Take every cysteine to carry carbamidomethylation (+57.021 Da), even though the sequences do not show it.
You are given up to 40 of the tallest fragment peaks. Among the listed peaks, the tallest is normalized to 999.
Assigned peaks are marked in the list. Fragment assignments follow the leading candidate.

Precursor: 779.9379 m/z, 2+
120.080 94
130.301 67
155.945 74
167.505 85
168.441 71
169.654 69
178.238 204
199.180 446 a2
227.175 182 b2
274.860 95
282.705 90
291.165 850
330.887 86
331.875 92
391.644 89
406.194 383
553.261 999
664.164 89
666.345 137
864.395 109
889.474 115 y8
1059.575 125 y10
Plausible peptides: {"ILSSVGIEADGEKLK": "low"}
Measured neutral mass: 1557.861 Da

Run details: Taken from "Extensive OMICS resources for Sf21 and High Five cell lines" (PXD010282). Species in the dataset: Spodoptera frugiperda and Trichoplusia ni. Sample conditions: strain: High Five; material: cells; extract: tryptic peptides, high pH reversed-phase prefractionated; method: MaxQuant Andromeda peak list, HCD FTMS. Cleavage enzyme: trypsin. Fragment peaks have been charge-reduced to 1+ wherever their charge could be determined.